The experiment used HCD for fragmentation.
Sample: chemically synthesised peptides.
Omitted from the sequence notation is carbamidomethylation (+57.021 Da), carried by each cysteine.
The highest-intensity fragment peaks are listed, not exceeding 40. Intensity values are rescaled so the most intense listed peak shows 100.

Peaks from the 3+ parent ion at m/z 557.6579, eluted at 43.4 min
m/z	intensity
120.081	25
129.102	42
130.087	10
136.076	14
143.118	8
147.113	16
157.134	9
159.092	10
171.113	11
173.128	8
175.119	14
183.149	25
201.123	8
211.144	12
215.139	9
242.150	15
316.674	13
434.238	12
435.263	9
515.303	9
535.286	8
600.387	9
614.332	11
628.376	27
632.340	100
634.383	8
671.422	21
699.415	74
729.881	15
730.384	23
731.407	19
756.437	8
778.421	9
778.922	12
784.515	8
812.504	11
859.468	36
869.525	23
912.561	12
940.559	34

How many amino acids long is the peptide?
16 amino acid residues.

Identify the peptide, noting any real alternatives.
TRLGSLALGAVPTWTK (prob. 99%)

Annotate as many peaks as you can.
| m/z | ion |
|---|---|
| 129.102 | y1-H2O |
| 130.087 | y1-NH3 |
| 143.118 | int LG-CO |
| 147.113 | y1 |
| 159.092 | immonium W |
| 171.113 | int LG |
| 173.128 | int SL-CO |
| 201.123 | int SL |
| 242.150 | int ALG |
| 316.674 | y5^2 |
| 434.238 | y3 |
| 435.263 | b9^2 |
| 515.303 | b5 |
| 535.286 | y4 |
| 600.387 | a6 |
| 614.332 | y5-H2O |
| 628.376 | b6 |
| 632.340 | y5 |
| 671.422 | a7 |
| 699.415 | b7 |
| 731.407 | y6 |
| 812.504 | b8 |
| 859.468 | y8 |
| 869.525 | b9 |
| 912.561 | a10 |
| 940.559 | b10 |